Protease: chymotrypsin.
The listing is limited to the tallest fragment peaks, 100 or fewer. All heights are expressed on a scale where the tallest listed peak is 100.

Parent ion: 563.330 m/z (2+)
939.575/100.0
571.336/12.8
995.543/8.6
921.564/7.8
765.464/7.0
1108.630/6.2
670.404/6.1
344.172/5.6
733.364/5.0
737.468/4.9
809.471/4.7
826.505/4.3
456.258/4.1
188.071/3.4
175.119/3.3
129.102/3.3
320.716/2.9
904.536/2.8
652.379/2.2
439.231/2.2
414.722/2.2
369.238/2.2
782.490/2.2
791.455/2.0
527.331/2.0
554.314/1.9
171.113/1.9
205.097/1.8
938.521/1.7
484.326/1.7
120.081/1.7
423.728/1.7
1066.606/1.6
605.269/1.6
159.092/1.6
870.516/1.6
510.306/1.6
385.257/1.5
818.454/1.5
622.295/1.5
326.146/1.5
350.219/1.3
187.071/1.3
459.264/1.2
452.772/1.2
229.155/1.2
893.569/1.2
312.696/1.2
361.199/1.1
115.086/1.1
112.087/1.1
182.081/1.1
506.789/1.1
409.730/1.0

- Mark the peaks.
  - y1, 205.097
- y2, 361.199
- y4, 571.336
- y5, 670.404
- y6, 826.505
- y8++, 506.789
- b2, 171.113
- b4, 456.258
- b6, 652.379
- b7, 765.464
- b8, 921.564
- y2-NH3, 344.172
- y7-NH3, 938.521
- y8-NH3, 995.543
- b4-NH3, 439.231
- b8-NH3, 904.536
- b8-NH3++, 452.772
- a7, 737.468
- a8, 893.569
- Imm-R-NH3, 112.087
- Imm-W, 159.092

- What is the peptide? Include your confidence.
  LGERVPIRW, confident, 99%

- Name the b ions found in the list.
  b2, b4, b6, b7 and b8.

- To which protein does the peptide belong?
  Uncharacterized protein R144.12 (R144.12, Q629J5), residues 146 to 154.

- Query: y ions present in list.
  y1, y2, y4, y5, y6 and y8.

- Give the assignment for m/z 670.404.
  The ion y5 accounts for m/z 670.404: the last 5 residues (VPIRW), charge 1+.